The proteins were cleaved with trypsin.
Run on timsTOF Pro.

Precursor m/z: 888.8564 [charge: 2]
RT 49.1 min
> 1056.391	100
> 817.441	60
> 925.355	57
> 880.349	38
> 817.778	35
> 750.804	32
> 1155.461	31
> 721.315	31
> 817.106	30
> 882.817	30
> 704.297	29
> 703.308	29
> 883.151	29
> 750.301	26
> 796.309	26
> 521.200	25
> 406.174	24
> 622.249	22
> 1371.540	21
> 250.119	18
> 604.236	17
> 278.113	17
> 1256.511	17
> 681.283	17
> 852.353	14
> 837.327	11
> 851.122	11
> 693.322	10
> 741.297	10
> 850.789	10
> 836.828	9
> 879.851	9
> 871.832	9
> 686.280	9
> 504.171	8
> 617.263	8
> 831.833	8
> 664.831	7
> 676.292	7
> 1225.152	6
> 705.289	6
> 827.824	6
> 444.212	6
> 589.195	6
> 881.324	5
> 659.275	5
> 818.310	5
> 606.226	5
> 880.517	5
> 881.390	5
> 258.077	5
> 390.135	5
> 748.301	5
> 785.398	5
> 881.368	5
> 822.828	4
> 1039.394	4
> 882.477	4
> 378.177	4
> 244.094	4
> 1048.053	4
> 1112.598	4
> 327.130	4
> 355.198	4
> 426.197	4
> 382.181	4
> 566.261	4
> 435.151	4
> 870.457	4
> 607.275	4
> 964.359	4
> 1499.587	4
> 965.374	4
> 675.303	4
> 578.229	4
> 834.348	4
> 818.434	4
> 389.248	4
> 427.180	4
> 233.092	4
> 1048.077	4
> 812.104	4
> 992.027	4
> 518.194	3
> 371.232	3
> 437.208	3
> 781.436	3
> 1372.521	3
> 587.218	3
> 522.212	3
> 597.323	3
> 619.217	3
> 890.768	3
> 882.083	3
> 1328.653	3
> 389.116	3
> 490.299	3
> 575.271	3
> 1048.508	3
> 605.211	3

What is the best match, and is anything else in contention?
NYQDTVMEDDEFDR, 99%

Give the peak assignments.
* 244.09 = internal-QD
* 250.12 = a2
* 278.11 = b2
* 378.18 = a3
* 406.17 = b3
* 437.21 = y3
* 444.21 = internal-QDTV
* 504.17 = b4-NH3
* 521.20 = b4
* 566.26 = y4
* 578.23 = y9++
* 604.24 = b5-H2O
* 605.21 = b5-NH3
* 622.25 = b5
* 681.28 = y5
* 686.28 = y11++
* 693.32 = a6
* 703.31 = b6-H2O
* 704.30 = b6-NH3
* 721.32 = b6
* 741.30 = y12-H2O++
* 750.30 = y12++
* 750.80 = y12++ 13C
* 796.31 = y6
* 822.83 = y13-H2O++
* 831.83 = y13++
* 834.35 = b7-H2O
* 852.35 = b7
* 879.85 = prec-H2O++
* 880.35 = prec-NH3++
* 925.36 = y7
* 964.36 = b8-NH3
* 1056.39 = y8
* 1155.46 = y9
* 1256.51 = y10
* 1371.54 = y11
* 1499.59 = y12

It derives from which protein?
Uncharacterized protein (EDS130_LOCUS20778, A0A814Q7G4, Adineta ricciae), residues 341 to 354 (other genes whose proteins hold it: 1).

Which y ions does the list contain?
y3, y4, y5, y6, y7, y8, y9, y10, y11, y12 and y13.